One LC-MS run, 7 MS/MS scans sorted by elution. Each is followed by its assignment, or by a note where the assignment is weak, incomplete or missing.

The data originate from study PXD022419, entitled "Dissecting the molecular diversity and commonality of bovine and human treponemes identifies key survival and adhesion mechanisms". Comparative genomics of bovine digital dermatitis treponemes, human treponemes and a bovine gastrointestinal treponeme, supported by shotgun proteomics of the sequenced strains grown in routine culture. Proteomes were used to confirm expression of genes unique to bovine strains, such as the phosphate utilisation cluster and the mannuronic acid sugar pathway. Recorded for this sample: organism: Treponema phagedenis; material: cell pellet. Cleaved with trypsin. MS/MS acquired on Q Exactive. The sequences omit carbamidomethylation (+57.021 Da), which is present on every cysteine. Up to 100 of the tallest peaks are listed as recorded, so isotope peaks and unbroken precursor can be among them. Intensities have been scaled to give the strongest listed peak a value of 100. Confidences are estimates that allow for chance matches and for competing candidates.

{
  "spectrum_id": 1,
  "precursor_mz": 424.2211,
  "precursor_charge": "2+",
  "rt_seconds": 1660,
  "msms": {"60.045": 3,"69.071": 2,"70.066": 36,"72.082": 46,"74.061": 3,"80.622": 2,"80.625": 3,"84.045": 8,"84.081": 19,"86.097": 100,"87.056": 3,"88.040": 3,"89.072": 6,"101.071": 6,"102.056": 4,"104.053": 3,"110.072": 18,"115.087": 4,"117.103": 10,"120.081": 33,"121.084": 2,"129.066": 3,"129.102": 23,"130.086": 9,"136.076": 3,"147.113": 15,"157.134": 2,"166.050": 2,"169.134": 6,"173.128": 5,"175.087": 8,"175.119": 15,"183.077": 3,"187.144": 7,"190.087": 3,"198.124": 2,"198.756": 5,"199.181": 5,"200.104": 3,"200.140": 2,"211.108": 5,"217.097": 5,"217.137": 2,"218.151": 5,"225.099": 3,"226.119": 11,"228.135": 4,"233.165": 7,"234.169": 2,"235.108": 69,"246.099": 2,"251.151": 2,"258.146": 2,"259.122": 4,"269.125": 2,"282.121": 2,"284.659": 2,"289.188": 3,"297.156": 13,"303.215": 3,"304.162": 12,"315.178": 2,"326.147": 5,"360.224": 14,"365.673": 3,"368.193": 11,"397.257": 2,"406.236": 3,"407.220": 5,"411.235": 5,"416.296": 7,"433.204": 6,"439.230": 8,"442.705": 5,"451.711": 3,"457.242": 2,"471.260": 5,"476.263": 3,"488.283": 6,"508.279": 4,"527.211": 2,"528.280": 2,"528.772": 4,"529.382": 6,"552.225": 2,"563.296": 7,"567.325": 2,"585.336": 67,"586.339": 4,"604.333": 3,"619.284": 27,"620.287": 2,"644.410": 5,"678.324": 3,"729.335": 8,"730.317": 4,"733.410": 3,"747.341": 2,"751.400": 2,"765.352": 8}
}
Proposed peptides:
  DFPQAAAK: high
Precursor mass error: +4.8 ppm; Residues whose order the peaks leave open: D1-F2
Explained peaks: 235.108 is a2, 585.336 is y6, 70.066 is imm P, 120.081 is imm F, 129.102 is y1-18, 84.081 is imm K-17, 147.113 is y1, 360.224 is y4, 297.156 is internal PQA, 368.193 is internal PQAA, 130.086 is y1-17, 439.230 is internal PQAAA, 84.045 is imm Q-17, 101.071 is imm Q, 488.283 is y5, 471.260 is y5-17, 218.151 is y2, 586.339 is y6 iso1, 88.040 is a1, 289.188 is y3, 284.659 is y6-17^2+, 200.140 is y2-18, 121.084 is imm F iso1
Probably mixed in: IIGSHSDSPGFR (3+), giving 175.119 is y1, 476.263 is y4, 563.296 is y5, 678.324 is y6, 765.352 is y7

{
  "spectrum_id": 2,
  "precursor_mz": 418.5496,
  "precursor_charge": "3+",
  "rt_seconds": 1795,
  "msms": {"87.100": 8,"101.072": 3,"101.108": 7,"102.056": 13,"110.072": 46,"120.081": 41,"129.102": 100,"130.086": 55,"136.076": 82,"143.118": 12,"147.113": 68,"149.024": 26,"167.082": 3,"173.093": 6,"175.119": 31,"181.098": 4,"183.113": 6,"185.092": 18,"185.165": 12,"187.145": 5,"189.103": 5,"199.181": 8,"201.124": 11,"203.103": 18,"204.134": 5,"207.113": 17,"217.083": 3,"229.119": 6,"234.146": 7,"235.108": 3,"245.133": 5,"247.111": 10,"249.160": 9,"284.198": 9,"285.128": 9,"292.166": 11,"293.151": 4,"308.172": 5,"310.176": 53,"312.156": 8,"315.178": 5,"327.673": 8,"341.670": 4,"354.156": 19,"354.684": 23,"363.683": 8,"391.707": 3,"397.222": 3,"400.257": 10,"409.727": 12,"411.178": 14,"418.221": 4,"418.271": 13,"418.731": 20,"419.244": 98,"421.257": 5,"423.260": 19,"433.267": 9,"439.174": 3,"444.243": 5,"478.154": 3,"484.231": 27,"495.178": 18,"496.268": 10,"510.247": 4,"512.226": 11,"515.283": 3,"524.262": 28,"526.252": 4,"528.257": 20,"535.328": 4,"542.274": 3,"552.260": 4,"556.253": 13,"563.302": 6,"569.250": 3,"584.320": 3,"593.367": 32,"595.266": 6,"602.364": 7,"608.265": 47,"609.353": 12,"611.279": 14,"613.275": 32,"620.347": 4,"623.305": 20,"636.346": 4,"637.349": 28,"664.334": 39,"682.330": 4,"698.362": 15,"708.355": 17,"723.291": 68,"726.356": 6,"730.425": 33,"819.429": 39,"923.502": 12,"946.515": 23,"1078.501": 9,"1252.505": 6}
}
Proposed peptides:
  CQERVSALYK: very low
  SKELNGEYVSK: very low
The evidence is split between these peptides.
Explained peaks (top candidate): 129.102 is y1-18, 136.076 is imm Y, 147.113 is y1, 130.086 is y1-17, 310.176 is y2, 423.260 is y3, 102.056 is imm E, 292.166 is y2-18, 101.108 is imm K, 293.151 is y2-17, 101.072 is imm Q

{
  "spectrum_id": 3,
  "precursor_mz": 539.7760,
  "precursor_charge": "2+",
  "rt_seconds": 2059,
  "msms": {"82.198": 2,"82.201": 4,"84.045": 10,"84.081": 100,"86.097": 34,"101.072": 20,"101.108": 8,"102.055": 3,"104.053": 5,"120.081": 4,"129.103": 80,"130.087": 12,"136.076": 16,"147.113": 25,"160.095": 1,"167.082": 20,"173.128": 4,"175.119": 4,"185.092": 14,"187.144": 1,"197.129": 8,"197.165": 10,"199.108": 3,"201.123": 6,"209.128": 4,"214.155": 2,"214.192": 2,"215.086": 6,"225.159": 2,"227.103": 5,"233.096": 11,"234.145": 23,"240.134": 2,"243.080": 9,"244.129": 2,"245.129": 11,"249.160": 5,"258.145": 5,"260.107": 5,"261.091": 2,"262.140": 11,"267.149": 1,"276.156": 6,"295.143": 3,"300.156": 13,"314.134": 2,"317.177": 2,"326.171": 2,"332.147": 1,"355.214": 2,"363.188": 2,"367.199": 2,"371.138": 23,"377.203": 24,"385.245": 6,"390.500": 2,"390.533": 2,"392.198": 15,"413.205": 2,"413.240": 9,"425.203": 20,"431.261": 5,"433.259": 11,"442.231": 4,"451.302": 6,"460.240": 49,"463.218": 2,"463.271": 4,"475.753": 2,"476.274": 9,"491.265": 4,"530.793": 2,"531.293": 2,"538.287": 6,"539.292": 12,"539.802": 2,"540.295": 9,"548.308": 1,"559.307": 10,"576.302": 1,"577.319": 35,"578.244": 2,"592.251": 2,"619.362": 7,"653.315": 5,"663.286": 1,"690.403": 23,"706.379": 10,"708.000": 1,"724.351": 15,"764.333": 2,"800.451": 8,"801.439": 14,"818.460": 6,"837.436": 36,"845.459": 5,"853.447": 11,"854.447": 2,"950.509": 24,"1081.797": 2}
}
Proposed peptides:
  EMQITVTEK: very high
Precursor mass error: -0.2 ppm; Residues whose order the peaks leave open: E1-M2
Explained peaks: 84.081 is imm K-17, 129.103 is y1-18, 577.319 is y5, 86.097 is imm L/I, 147.113 is y1, 377.203 is y3, 371.138 is b3-18, 690.403 is y6, 101.072 is imm Q, 801.439 is y7-17, 130.087 is y1-17, 233.096 is a2, 559.307 is y5-18, 84.045 is imm E-18, 476.274 is y4, 243.080 is b2-18, 800.451 is y7-18, 101.108 is imm K, 818.460 is y7, 276.156 is y2, 258.145 is y2-18, 104.053 is imm M, 102.055 is a1, 261.091 is b2

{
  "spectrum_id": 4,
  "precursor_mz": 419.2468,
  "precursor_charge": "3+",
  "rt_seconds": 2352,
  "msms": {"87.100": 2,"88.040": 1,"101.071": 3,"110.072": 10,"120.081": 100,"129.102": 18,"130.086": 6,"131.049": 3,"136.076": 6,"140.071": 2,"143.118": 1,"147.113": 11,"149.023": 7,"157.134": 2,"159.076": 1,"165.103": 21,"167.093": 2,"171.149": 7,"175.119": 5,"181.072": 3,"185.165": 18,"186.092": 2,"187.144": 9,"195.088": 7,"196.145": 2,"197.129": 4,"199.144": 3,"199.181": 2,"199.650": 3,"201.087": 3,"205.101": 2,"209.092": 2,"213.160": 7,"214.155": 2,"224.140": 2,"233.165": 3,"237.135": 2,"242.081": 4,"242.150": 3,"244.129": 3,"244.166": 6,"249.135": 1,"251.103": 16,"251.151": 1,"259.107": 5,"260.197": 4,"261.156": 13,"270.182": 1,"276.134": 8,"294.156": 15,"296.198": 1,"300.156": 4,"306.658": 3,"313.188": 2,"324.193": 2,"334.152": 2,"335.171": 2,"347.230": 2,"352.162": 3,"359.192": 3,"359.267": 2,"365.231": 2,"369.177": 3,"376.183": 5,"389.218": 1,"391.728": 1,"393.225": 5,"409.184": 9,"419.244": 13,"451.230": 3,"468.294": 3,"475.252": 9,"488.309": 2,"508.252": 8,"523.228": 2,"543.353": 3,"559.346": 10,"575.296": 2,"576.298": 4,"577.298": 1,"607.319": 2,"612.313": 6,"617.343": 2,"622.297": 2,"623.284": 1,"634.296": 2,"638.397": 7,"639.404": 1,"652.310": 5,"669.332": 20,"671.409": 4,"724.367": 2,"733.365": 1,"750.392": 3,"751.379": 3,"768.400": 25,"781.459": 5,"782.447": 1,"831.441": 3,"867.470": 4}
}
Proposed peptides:
  ANEIVIENIIK: low
Explained peaks: 129.102 is y1-18, 419.244 is parent^3+, 147.113 is y1, 187.144 is y3^2+, 244.166 is y4^2+, 130.086 is y1-17, 260.197 is y2, 365.231 is y6^2+
Probably mixed in: FQLVVGHVDNK (3+), giving 261.156 is y2, 276.134 is b2, 376.183 is y3, 389.218 is b3, 475.252 is y4, 612.313 is y5, 669.332 is y6, 768.400 is y7, 867.470 is y8

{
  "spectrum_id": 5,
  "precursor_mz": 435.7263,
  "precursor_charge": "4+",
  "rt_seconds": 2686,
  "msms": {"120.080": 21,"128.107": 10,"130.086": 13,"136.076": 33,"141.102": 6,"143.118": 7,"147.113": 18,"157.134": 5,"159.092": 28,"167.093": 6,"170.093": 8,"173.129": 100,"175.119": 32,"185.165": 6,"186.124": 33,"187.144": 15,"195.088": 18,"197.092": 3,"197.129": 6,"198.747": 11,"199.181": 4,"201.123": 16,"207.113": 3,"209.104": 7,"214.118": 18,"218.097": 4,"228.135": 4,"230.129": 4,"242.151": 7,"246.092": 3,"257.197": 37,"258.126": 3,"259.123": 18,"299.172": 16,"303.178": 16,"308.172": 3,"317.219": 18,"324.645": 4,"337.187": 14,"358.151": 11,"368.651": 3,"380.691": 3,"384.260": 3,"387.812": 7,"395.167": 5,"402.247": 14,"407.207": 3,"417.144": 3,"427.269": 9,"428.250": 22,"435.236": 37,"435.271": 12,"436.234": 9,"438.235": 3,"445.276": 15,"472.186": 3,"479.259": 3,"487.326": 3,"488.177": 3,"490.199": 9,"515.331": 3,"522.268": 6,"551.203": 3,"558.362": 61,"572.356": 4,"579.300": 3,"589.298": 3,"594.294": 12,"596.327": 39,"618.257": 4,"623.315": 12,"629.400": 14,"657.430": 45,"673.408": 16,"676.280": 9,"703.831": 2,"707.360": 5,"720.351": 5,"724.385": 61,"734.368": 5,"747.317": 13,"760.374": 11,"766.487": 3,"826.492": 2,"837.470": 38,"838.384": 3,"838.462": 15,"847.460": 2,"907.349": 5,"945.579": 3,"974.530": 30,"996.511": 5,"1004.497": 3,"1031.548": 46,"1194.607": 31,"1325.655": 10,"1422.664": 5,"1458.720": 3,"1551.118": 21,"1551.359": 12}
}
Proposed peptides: unidentified

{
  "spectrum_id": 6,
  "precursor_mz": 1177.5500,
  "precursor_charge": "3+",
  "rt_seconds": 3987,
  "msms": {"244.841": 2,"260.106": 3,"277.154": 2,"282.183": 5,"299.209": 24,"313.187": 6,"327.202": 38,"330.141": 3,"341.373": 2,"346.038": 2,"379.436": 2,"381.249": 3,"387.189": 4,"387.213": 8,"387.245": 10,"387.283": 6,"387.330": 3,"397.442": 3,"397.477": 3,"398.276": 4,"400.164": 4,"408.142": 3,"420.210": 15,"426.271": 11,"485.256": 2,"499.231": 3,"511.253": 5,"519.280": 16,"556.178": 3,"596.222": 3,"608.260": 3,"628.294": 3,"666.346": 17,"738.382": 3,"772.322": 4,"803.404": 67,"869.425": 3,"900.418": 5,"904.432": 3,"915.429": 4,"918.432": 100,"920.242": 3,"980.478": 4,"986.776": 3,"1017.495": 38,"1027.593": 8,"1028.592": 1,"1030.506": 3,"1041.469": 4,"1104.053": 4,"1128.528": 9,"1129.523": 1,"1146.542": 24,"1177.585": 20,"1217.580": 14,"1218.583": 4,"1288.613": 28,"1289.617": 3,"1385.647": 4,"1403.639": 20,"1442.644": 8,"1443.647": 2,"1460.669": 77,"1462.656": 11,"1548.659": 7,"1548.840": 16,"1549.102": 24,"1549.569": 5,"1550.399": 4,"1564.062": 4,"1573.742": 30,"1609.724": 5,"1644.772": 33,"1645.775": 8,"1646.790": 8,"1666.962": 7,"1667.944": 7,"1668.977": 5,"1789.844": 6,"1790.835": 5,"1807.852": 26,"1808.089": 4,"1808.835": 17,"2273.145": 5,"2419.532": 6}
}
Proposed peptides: unknown

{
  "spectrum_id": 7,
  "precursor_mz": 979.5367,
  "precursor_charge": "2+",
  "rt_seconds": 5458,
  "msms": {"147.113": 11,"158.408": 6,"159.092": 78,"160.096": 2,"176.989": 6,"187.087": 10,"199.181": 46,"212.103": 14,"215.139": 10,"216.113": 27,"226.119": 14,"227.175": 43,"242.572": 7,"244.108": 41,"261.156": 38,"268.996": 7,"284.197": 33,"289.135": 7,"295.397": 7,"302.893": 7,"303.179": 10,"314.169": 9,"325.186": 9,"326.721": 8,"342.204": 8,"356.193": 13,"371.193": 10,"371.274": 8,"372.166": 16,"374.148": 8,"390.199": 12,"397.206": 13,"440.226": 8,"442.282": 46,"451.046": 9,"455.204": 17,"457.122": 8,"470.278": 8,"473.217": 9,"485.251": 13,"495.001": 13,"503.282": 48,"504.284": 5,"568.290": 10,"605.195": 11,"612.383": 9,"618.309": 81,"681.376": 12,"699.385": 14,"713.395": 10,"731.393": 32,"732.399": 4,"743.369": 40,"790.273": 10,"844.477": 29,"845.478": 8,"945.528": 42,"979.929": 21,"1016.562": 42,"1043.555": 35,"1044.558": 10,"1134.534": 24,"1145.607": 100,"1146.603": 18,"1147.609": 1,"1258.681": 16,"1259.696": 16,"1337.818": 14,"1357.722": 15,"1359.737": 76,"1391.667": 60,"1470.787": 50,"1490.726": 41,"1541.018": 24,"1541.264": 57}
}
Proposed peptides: unidentified